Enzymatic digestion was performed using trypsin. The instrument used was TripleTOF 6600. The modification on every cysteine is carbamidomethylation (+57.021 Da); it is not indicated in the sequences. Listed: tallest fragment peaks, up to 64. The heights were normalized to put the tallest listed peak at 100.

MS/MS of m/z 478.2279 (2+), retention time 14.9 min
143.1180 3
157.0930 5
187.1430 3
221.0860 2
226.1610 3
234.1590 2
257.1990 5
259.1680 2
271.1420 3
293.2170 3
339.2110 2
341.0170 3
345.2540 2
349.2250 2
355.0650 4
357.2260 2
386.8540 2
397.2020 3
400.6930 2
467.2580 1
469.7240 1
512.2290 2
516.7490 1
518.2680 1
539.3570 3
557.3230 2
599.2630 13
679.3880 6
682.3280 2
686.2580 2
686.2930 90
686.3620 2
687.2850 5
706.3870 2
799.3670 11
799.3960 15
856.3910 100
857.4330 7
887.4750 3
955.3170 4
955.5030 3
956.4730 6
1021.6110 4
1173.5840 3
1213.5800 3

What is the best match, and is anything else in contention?
VGISSDYSK (confidence 0.90)

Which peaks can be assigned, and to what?
856.3910 y8, 686.2930 y6, 799.3960 y7, 599.2630 y5, 157.0930 b2, 397.2020 y3, 512.2290 y4, 469.7240 precursor-NH3 2+

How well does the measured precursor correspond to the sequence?
The mass error is -25.7 ppm, as the calculated m/z is 478.2402.

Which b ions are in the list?
b2.